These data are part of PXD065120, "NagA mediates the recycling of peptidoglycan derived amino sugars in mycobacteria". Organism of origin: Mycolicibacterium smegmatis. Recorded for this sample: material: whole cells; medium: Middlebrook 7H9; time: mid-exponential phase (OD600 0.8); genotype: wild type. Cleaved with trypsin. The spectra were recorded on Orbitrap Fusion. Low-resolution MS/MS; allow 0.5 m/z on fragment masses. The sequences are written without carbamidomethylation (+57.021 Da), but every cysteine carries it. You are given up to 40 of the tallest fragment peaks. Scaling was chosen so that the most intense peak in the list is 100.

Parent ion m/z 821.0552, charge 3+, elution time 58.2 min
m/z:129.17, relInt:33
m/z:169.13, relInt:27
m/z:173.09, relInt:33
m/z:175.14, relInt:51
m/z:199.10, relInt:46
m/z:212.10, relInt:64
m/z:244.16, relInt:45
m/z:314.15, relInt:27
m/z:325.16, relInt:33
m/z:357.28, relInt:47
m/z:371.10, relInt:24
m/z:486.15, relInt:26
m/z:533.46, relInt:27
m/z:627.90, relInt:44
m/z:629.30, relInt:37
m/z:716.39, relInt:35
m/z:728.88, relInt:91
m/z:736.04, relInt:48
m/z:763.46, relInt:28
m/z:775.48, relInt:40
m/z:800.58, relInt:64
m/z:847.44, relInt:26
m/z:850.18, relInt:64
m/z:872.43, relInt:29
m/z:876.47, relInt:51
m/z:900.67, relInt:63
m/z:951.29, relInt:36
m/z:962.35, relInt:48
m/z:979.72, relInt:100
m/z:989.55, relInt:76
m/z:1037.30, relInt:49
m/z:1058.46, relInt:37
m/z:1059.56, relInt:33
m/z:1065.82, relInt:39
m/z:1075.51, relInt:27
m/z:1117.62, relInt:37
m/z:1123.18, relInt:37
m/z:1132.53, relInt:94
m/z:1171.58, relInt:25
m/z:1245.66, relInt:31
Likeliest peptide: ESDGDGTTVESEHKLTEIAMGVR (99%)
Molecular formula: C100H165N29O41S | Theoretical neutral mass: 2460.1438 Da | Precursor error: -0.0 ppm | Bond coverage: 15 of 22 | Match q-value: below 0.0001 | Observed mass: 2460.144 Da
Annotation:
m/z:129.17, relInt:33, ion:unknown
m/z:169.13, relInt:27, ion:unknown
m/z:173.09, relInt:33, ion:unknown
m/z:175.14, relInt:51, ion:y(1)
m/z:199.10, relInt:46, ion:b(2)-H2O
m/z:212.10, relInt:64, ion:unknown
m/z:244.16, relInt:45, ion:unknown
m/z:314.15, relInt:27, ion:y(3)-NH3 or b(3)-H2O
m/z:325.16, relInt:33, ion:unknown
m/z:357.28, relInt:47, ion:unknown
m/z:371.10, relInt:24, ion:b(4)-H2O
m/z:486.15, relInt:26, ion:b(5)-H2O
m/z:533.46, relInt:27, ion:y(5)
m/z:627.90, relInt:44, ion:y(11)^2
m/z:629.30, relInt:37, ion:unknown
m/z:716.39, relInt:35, ion:unknown
m/z:728.88, relInt:91, ion:unknown
m/z:736.04, relInt:48, ion:y(13)^2
m/z:763.46, relInt:28, ion:b(8) or b(22)^3
m/z:775.48, relInt:40, ion:y(7)
m/z:800.58, relInt:64, ion:y(14)^2
m/z:847.44, relInt:26, ion:unknown
m/z:850.18, relInt:64, ion:y(15)^2
m/z:872.43, relInt:29, ion:unknown
m/z:876.47, relInt:51, ion:y(8)
m/z:900.67, relInt:63, ion:y(16)^2
m/z:951.29, relInt:36, ion:y(17)^2
m/z:962.35, relInt:48, ion:unknown
m/z:979.72, relInt:100, ion:y(18)^2
m/z:989.55, relInt:76, ion:y(9)
m/z:1037.30, relInt:49, ion:y(19)^2
m/z:1058.46, relInt:37, ion:unknown
m/z:1059.56, relInt:33, ion:unknown
m/z:1065.82, relInt:39, ion:y(20)^2 or b(20)^2
m/z:1075.51, relInt:27, ion:unknown
m/z:1117.62, relInt:37, ion:y(10)
m/z:1123.18, relInt:37, ion:y(21)^2
m/z:1132.53, relInt:94, ion:unknown
m/z:1171.58, relInt:25, ion:unknown
m/z:1245.66, relInt:31, ion:unknown